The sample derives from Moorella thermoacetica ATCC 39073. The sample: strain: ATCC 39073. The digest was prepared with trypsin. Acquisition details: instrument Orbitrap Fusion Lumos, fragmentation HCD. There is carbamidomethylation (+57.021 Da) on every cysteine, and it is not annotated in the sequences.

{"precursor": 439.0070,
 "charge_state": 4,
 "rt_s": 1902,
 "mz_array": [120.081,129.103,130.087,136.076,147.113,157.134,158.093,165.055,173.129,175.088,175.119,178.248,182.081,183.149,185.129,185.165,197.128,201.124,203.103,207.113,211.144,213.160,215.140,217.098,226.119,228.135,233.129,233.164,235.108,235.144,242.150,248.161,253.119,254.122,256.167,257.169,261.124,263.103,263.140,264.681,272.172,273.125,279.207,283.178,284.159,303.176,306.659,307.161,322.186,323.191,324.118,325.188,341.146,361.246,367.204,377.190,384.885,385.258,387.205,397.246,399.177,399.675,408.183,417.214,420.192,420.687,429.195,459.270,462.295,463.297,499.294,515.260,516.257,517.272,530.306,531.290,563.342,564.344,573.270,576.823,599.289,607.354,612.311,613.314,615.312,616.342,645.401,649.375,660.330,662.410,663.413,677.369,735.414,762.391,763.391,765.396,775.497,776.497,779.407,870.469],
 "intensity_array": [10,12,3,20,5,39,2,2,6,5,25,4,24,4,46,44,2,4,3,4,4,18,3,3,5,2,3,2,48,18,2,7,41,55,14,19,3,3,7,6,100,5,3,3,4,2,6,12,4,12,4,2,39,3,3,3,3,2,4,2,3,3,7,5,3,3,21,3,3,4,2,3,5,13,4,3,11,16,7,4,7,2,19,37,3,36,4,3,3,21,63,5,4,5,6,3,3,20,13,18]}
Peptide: IKPYVPGKPIEEVQR, probability 0.30; or something else, probability 0.70
Precursor neutral mass: 1751.999 Da
Ions assigned:
  175.119 y1
  136.076 immonium Y
  870.469 y7
  576.823 y10²⁺
  384.885 y10³⁺
  531.290 y4
  660.330 y5
  158.093 y1-NH3
  303.176 y2